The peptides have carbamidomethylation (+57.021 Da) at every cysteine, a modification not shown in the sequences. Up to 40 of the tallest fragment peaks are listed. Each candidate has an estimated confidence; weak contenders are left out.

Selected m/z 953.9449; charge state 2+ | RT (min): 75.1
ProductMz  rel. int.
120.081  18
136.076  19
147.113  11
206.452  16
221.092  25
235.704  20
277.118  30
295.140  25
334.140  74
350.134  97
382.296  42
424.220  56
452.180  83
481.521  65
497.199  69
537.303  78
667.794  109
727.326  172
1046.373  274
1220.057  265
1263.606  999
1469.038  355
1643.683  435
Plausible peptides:
* YGEFFPGTGALDDIGYGK (0.90)
Modifications: none | Theoretical neutral mass: 1905.8785 Da | Intensity explained: 44% | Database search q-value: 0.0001 | Protein: histone deacetylase (CHLRE_09g387393v5, A0A2K3DDU4) | Observed mass: 1905.875 Da
Interpreted peaks: 120.081 imm F; 136.076 imm Y; 147.113 y1; 221.092 b2; 277.118 internal-EF; 334.140 internal-GEF; 350.134 b3; 424.220 y4; 497.199 b4; 537.303 y5; 1263.606 y13

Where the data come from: Sample origin: Chlamydomonas reinhardtii. Proteins were cut into peptides with trypsin. MS/MS acquired on Q Exactive HF.